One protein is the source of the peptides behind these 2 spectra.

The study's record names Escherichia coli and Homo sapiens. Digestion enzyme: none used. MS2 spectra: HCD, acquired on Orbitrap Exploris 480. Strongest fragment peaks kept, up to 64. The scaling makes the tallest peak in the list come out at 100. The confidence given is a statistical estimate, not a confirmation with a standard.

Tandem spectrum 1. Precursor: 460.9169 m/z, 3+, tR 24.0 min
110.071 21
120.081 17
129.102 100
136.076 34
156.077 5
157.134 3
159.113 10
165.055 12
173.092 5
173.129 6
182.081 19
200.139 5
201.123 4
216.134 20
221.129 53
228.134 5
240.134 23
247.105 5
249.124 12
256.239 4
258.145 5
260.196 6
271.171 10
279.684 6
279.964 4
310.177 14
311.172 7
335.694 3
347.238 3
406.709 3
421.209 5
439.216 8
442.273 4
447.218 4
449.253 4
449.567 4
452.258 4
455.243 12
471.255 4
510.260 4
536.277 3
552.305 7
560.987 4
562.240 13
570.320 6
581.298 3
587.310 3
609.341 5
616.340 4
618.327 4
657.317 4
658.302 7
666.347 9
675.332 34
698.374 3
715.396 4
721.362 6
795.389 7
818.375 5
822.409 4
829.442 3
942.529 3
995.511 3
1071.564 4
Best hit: KEKTVENLEKY
Certainty: high
Assigned peaks:
110.071 21 none
120.081 17 none
129.102 100 none
136.076 34 imm Y
156.077 5 none
157.134 3 none
159.113 10 none
165.055 12 none
173.092 5 none
173.129 6 none
182.081 19 y1
200.139 5 none
201.123 4 none
216.134 20 none
221.129 53 none
228.134 5 none
240.134 23 b2-H2O
247.105 5 none
249.124 12 none
256.239 4 none
258.145 5 b2
260.196 6 none
271.171 10 none
279.684 6 none
279.964 4 none
310.177 14 y2
311.172 7 none
335.694 3 none
347.238 3 none
406.709 3 b7-NH3++
421.209 5 y3-H2O
439.216 8 y3
442.273 4 none
447.218 4 none
449.253 4 none
449.567 4 none
452.258 4 none
455.243 12 parent-NH3+++
471.255 4 none
510.260 4 none
536.277 3 none
552.305 7 y4
560.987 4 none
562.240 13 none
570.320 6 none
581.298 3 none
587.310 3 none
609.341 5 none
616.340 4 none
618.327 4 none
657.317 4 none
658.302 7 none
666.347 9 y5
675.332 34 none
698.374 3 b6-NH3
715.396 4 b6
721.362 6 none
795.389 7 y6
818.375 5 none
822.409 4 none
829.442 3 b7
942.529 3 b8
995.511 3 y8
1071.564 4 b9

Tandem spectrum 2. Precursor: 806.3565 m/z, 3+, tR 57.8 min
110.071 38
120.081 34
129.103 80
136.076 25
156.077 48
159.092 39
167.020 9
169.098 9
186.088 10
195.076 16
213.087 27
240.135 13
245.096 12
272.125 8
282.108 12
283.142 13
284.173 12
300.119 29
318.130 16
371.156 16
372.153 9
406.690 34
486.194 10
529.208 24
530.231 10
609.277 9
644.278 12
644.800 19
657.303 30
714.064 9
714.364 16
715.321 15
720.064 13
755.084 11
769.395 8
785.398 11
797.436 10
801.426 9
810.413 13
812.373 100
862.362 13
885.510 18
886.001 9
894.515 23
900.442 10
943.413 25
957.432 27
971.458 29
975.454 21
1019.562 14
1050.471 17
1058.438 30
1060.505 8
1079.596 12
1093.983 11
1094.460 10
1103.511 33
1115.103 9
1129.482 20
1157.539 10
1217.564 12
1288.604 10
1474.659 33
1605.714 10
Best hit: (+42.01)-STSWSDRLQNAADMPANMDKH
Certainty: high
Assigned peaks:
110.071 38 imm H
120.081 34 none
129.103 80 none
136.076 25 none
156.077 48 y1
159.092 39 imm W
167.020 9 none
169.098 9 internal-PA
186.088 10 internal-NA
195.076 16 none
213.087 27 b2-H2O
240.135 13 none
245.096 12 none
272.125 8 none
282.108 12 none
283.142 13 internal-PAN
284.173 12 y2
300.119 29 b3-H2O
318.130 16 b3
371.156 16 none
372.153 9 internal-NAAD
406.690 34 y7++
486.194 10 b4-H2O
529.208 24 internal-PANMD
530.231 10 y4
609.277 9 b10++
644.278 12 y5
644.800 19 b11++
657.303 30 internal-PANMDK
714.064 9 none
714.364 16 none
715.321 15 y6
720.064 13 none
755.084 11 none
769.395 8 none
785.398 11 none
797.436 10 none
801.426 9 none
810.413 13 none
812.373 100 y7
862.362 13 b7
885.510 18 none
886.001 9 none
894.515 23 none
900.442 10 none
943.413 25 y8
957.432 27 y17++
971.458 29 none
975.454 21 b8
1019.562 14 none
1050.471 17 y18++
1058.438 30 y9
1060.505 8 none
1079.596 12 none
1093.983 11 y19++
1094.460 10 none
1103.511 33 b9
1115.103 9 none
1129.482 20 y10
1157.539 10 none
1217.564 12 b10
1288.604 10 b11
1474.659 33 b13
1605.714 10 b14

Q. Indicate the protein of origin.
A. Cytosolic purine 5'-nucleotidase (NT5C2, P49902, Homo sapiens).

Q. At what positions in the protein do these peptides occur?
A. STSWSDRLQNAADMPANMDKH (2-22), KEKTVENLEKY (215-225).

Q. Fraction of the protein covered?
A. 32 of 561 residues; coverage 6%.